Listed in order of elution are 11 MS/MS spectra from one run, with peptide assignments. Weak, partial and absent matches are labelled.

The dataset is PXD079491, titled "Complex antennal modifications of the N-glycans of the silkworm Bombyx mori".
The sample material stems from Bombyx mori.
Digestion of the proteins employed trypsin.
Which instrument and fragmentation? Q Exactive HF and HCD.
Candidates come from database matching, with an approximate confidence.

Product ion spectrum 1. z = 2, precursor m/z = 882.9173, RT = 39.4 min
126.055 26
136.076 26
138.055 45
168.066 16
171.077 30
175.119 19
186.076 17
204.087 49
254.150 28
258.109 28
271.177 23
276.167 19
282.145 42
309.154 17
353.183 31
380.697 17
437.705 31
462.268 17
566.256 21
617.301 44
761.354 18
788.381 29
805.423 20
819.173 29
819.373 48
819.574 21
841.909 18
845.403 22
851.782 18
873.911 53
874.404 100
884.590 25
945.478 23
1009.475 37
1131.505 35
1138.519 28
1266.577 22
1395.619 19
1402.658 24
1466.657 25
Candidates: unknown

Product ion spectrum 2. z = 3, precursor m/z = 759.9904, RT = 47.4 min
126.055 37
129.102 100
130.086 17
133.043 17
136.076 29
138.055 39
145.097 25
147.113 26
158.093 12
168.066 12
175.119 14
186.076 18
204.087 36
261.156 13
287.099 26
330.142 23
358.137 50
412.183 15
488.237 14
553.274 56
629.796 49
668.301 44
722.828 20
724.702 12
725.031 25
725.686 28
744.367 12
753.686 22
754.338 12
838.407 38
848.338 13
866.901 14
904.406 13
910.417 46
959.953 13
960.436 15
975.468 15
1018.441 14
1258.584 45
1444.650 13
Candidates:
  [Carbamidomethyl]-RLDSTNC[Carbamidomethyl]C[Carbamidomethyl]EGSDKDIYC[Carbamidomethyl]K, 25%
Peak annotations: {"y1-H2O": 129.10, "y1-NH3": 130.09, "imm(C(cam))": 133.04, "imm(Y)": 136.08, "y1": 147.11, "b6": 744.37, "b14^2+": 848.34, "b7": 904.41}

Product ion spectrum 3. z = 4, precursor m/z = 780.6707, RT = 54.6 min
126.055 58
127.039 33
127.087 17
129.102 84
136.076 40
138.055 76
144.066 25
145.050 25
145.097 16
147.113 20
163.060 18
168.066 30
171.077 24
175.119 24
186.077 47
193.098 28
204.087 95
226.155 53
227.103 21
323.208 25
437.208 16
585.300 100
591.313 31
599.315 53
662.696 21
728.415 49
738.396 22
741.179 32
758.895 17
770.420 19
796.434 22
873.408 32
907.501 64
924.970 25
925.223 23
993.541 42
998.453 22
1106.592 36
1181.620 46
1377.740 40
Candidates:
  REEVAPPKPEPASQPKPVPVEEKPEPTR as its M+1 isotope, 90%
Peak annotations: {"y1": 175.12, "internal-PPK": 323.21, "b5": 585.30, "y10^2+": 591.31, "y5": 599.32, "y18^3+": 662.70, "b14^2+": 758.90, "b8": 907.50, "y18^2+": 993.54, "y20^2+": 1106.59, "y10": 1181.62, "y12": 1377.74}

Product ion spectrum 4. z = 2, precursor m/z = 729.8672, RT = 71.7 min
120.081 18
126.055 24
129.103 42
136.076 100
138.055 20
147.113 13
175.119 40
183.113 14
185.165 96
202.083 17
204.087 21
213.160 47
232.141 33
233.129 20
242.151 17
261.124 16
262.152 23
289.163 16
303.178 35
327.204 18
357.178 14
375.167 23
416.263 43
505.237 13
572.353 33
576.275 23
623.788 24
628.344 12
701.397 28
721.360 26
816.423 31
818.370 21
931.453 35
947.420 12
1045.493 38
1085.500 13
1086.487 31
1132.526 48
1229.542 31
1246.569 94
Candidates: none found

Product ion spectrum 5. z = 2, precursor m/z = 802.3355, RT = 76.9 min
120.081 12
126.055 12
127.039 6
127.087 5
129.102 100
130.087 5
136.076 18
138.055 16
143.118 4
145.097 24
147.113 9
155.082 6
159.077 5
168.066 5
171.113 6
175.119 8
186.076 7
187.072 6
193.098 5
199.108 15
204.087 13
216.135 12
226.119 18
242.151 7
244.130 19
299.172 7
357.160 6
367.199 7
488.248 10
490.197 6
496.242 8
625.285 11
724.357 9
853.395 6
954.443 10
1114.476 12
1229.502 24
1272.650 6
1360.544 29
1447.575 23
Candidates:
  [Carbamidomethyl]-VSMDC[Carbamidomethyl]TEVEEGYK, 85%
Peak annotations: {"a1": 129.10, "y1-NH3": 130.09, "imm(Y)": 136.08, "y1": 147.11, "internal-EG-CO": 159.08, "internal-EG": 187.07, "a2": 216.14, "b2-H2O": 226.12, "b2": 244.13, "b3-H2O": 357.16, "y3": 367.20, "b4": 490.20, "y4": 496.24, "y5": 625.29, "y6": 724.36, "y7": 853.40, "y8": 954.44, "y9": 1114.48, "y10": 1229.50, "y11": 1360.54, "y12": 1447.58}

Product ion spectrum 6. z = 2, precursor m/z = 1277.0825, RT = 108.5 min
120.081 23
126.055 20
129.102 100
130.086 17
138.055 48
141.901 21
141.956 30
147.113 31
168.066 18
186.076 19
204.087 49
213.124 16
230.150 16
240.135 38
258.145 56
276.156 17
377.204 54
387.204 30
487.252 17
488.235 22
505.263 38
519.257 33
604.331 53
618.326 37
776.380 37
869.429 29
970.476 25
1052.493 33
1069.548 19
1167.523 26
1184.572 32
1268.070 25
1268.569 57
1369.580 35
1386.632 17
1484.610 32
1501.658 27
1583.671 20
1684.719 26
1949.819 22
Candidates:
  [Carbamidomethyl]-VTFNVNHTVDSDDFEGDVQTEK, 70%
Peak annotations: {"imm(F)": 120.08, "a1": 129.10, "y1-NH3": 130.09, "y1": 147.11, "a2": 230.15, "b2-H2O": 240.14, "b2": 258.15, "y2": 276.16, "y3": 377.20, "b3-H2O": 387.20, "y4-H2O": 487.25, "y4-NH3": 488.24, "y4": 505.26, "b4": 519.26, "y5": 604.33, "b5": 618.33, "y7": 776.38, "b7": 869.43, "b8": 970.48, "y9": 1052.49, "b9": 1069.55, "y10": 1167.52, "b10": 1184.57, "p-H2O^2+": 1268.07, "p-NH3^2+": 1268.57, "y12": 1369.58, "b12": 1386.63, "y13": 1484.61, "b13": 1501.66, "y14": 1583.67, "y15": 1684.72, "b17": 1949.82}

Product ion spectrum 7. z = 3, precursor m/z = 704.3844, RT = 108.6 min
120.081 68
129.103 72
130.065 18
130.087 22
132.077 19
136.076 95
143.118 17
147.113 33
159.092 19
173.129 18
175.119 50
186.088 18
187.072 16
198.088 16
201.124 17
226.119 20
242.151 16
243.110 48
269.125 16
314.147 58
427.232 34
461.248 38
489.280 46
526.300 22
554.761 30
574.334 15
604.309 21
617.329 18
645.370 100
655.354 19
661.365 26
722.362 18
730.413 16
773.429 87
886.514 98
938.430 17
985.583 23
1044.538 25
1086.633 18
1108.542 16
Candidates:
  [Carbamidomethyl]-GQALVQGEGQTVIQGVGTGVR, 70%
Peak annotations: {"internal-TV-CO": 173.13, "y1": 175.12, "internal-QG": 186.09, "internal-GE": 187.07, "internal-TV": 201.12, "internal-IQ": 242.15, "b2": 243.11, "b3": 314.15, "b4": 427.23, "y5": 489.28, "b5": 526.30, "y7": 645.37, "y8": 773.43, "y9": 886.51, "y10": 985.58, "y11": 1086.63, "b11-H2O": 1108.54}

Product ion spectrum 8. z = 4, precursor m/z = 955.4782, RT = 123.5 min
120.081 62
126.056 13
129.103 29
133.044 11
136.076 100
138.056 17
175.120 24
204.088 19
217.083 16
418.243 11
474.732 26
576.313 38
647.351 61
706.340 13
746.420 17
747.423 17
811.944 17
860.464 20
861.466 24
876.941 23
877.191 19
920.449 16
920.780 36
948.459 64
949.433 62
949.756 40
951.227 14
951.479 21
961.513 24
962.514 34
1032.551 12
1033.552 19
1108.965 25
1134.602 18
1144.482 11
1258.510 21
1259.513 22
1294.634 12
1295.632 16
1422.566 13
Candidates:
  KVSLKPEQQVEDQLPLEQNFNNYQPQQQEYR as its M+1 isotope, 15%
  KVSLKPEQQVEDQLPLEQN[Deamidated]FNNYQPQQQEYR, 10%
  KVSLKPEQQVEDQLPLEQNFN[Deamidated]NYQPQQQEYR, 10%
  KVSLKPEQQVEDQLPLEQNFNN[Deamidated]YQPQQQEYR, 10%
Peak annotations for the leading candidate: {"imm(F)": 120.08, "imm(Y)": 136.08, "y1": 175.12, "y7^2+": 474.73, "b14^2+": 811.94, "b15^2+": 860.46, "y7": 948.46}

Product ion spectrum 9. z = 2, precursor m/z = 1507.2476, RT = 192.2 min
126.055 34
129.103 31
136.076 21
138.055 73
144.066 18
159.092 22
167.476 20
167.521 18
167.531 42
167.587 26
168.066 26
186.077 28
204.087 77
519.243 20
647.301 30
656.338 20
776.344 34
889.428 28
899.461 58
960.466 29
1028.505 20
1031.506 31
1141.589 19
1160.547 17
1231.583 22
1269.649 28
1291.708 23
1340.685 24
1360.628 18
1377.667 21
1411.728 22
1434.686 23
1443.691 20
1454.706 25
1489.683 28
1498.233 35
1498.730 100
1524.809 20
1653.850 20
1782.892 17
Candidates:
  [Carbamidomethyl]-RLEAEKDELQAALEEAEAALEQEENK, 50%
  RLEAE[Carbamidomethyl]KDELQAALEEAEAALEQEENK, 5%
  RLE[Carbamidomethyl]AEKDELQAALEEAEAALEQEENK, 5%
Peak annotations for the leading candidate: {"y1-H2O": 129.10, "y4": 519.24, "y5": 647.30, "b5": 656.34, "y6": 776.34, "y7": 889.43, "b7": 899.46, "y8": 960.47, "b8": 1028.51, "y9": 1031.51, "b9": 1141.59, "y10": 1160.55, "y11": 1231.58, "b10": 1269.65, "b11": 1340.69, "y12": 1360.63, "b12": 1411.73, "y13": 1489.68, "p-H2O^2+": 1498.23, "p-NH3^2+": 1498.73, "b13": 1524.81, "b14": 1653.85, "b15": 1782.89}

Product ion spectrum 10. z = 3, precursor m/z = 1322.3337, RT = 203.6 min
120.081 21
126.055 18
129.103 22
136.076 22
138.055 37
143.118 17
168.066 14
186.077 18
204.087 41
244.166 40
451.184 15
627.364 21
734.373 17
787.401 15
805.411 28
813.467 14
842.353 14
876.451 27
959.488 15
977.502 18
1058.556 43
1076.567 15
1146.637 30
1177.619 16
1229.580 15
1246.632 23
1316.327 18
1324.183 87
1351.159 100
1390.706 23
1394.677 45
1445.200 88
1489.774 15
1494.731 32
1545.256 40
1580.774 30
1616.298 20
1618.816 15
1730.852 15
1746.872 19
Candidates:
  GITSFDLAATVTSPGGVSEDAEIQEVEDGLYSVHFVPK, 90%
Specificity: one end was not made by the enzyme
Peak annotations: {"imm(F)": 120.08, "y1-H2O": 129.10, "imm(Y)": 136.08, "a2": 143.12, "y2": 244.17, "internal-TSFD": 451.18, "y5": 627.36, "b7": 734.37, "b8-H2O": 787.40, "b8": 805.41, "y7": 813.47, "b9": 876.45, "b10-H2O": 959.49, "b10": 977.50, "b11-H2O": 1058.56, "b11": 1076.57, "y10": 1146.64, "b12": 1177.62, "b13-H2O": 1246.63, "p-H2O^3+": 1316.33, "y25^2+": 1351.16, "y12": 1390.71, "y26^2+": 1394.68, "y27^2+": 1445.20, "y13": 1489.77, "y28^2+": 1494.73, "y29^2+": 1545.26, "y30^2+": 1580.77, "y31^2+": 1616.30, "y14": 1618.82, "y15": 1746.87}

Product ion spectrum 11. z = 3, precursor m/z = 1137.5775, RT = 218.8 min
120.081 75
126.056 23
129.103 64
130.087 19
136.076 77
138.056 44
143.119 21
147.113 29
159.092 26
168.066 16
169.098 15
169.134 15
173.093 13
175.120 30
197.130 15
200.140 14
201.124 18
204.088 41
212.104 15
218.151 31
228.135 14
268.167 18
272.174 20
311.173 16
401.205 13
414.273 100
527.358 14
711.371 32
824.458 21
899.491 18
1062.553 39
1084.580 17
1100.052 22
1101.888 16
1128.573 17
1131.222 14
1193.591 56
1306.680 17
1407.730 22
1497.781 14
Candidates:
  ATLDPNVLSTSIADVSMDTATIMYEQDLPVAK as its M+1 isotope, 90%
Peak annotations: {"y1-H2O": 129.10, "y1-NH3": 130.09, "imm(Y)": 136.08, "y1": 147.11, "internal-PV-CO": 169.13, "b2": 173.09, "internal-PV": 197.13, "y2-H2O": 200.14, "y2-NH3": 201.12, "internal-PN": 212.10, "y2": 218.15, "b3-H2O": 268.17, "internal-PNV": 311.17, "b4": 401.21, "y4": 414.27, "y5": 527.36, "b7": 711.37, "b8": 824.46, "y8": 899.49, "y9": 1062.55, "p-H2O^3+": 1131.22, "y10": 1193.59, "y11": 1306.68, "y12": 1407.73, "b15": 1497.78}